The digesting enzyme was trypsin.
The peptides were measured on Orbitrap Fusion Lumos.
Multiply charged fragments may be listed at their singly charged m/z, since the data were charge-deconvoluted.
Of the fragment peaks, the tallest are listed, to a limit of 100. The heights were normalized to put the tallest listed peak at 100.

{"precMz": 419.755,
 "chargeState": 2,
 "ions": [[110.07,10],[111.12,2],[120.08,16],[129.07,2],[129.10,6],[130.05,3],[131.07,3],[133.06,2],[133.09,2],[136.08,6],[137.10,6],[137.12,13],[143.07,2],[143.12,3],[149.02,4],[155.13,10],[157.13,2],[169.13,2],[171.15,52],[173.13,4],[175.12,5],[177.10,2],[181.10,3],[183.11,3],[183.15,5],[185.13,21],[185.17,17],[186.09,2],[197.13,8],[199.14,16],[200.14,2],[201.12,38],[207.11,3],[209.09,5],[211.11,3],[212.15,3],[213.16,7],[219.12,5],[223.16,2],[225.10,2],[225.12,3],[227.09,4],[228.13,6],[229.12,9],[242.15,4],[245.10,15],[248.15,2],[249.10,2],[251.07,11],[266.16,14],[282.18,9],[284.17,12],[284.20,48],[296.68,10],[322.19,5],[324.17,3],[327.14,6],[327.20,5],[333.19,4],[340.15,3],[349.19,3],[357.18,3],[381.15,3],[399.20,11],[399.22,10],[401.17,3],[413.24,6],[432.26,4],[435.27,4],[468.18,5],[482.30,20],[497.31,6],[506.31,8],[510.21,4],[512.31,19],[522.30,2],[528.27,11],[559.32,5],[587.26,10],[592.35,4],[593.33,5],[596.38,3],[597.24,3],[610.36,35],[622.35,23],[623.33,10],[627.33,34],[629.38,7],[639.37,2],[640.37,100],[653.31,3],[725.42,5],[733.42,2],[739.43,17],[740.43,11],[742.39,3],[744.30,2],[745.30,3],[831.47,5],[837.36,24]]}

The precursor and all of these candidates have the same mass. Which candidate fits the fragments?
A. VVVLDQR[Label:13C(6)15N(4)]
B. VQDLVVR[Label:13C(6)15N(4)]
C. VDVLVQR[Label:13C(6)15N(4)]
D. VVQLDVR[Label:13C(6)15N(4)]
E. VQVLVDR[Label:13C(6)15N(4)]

Choose D, VVQLDVR[Label:13C(6)15N(4)]. Matched b and y ions by option: 4 for A, 4 for B, 2 for C, 8 for D and 6 for E.

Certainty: very high, 99%
What each peak is:
a2	171.15
y1	185.13
b2	199.14
y2	284.20
b3	327.20
int. QLD	357.18
y3	399.22
y4	512.31
y5-18	622.35
y5-17	623.33
y5	640.37
y6	739.43